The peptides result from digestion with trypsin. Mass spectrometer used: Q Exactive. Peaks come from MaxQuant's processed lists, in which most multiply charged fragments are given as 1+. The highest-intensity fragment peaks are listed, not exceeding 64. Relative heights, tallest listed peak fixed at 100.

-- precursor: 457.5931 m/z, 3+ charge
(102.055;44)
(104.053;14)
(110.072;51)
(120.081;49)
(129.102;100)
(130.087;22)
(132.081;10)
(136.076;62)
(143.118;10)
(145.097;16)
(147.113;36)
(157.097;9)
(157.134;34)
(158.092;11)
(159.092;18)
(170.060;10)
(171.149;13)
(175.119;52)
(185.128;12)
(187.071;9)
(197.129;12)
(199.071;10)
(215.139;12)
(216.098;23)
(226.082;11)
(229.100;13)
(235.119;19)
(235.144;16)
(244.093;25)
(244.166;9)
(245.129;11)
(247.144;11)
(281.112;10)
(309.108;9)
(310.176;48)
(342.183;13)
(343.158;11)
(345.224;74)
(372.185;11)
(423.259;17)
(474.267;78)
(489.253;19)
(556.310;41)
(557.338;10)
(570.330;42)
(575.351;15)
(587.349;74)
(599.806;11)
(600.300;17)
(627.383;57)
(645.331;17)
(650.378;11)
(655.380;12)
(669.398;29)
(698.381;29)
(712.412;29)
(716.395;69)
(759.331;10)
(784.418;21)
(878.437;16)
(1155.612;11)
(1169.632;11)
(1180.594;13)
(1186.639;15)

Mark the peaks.
  175.119 y1+ +R
  345.224 y3+ +GL
  474.267 y4+ +E
  587.349 y5+ +L
  716.395 y6+ +E
  1186.639 y10+
  185.128 b2+ +AL
  556.310 b5+ +KNE
  655.380 b6+ +V
  784.418 b7+ +E
  158.092 y1-NH3+
  570.330 y5-NH3+
  698.381 y6-H2O+
  157.134 a2+
  627.383 a6+
  343.158 int NEV
  372.185 int KNE
  102.055 immonium E

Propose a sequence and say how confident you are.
{"ALKNEVELEGLR": 0.99}

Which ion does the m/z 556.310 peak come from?
At m/z 556.310: b5+, corresponding to the first 5 residues (ALKNE), charge 1+.

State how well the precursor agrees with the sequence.
The calculated value is m/z 457.5928, and the resulting error is +0.7 ppm.